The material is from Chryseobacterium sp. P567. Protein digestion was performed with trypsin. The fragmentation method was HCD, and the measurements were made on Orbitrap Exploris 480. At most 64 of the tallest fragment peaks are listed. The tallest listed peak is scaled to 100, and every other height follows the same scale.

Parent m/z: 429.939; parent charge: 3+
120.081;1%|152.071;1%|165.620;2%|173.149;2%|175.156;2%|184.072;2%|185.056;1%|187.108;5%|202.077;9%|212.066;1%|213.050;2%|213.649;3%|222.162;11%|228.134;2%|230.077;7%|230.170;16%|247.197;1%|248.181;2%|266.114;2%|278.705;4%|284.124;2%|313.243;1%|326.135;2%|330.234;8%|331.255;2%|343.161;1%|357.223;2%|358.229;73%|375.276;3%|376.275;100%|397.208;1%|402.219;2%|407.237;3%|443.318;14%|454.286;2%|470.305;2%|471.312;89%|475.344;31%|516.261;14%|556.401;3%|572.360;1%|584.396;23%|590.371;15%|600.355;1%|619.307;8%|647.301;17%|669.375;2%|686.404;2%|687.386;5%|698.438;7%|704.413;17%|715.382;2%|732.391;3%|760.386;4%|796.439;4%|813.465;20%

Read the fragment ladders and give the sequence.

The 3+ precursor at m/z 429.939 corresponds to a neutral mass of 1286.795 Da.

y series, reading in from the C-terminus, initial value water plus a proton (19.018):
y1 376.275: +357.257 = K(+229.16)
y2 475.344: +99.069 = V
y3 590.371: +115.027 = D
y4 704.413: +114.042 = N
Delta (MH+ - last y): 583.39 = an open gap

b series, N-terminal end first, starting from the mass of a proton (1.007):
b1 358.229: +357.222 = Q with the terminal +229.16
b2 471.312: +113.083 = L/I
b3 584.396: +113.084 = L/I
b4 698.438: +114.042 = N
b5 813.465: +115.027 = D
The gap from the last b ion to the whole peptide (MH+, less water) is 456.33, which corresponds to a gap that fits K(+229.16) + V (order open)

Peptide match [TMT6plex]-QIINDVK[TMT6plex]; calc. mass 1286.796 Da. Note that the steps do not separate L from I.

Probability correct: 99%
Peak annotations:
y1+ +K[TMT6plex] 376.275
y2+ +V 475.344
y3+ +D 590.371
y4+ +N 704.413
b1+ +[TMT6plex]-Q 358.229
b2+ +I 471.312
b3+ +I 584.396
b4+ +N 698.438
b5+ +D 813.465
y3-H2O+ 572.360
y4-H2O+ 686.404
y4-NH3+ 687.386
b2-NH3+ 454.286
b5-NH3+ 796.439
a1+ 330.234
a2+ 443.318
a3+ 556.401
IN internal 228.134
ND internal 230.077
IND internal 343.161
intact tag 230.170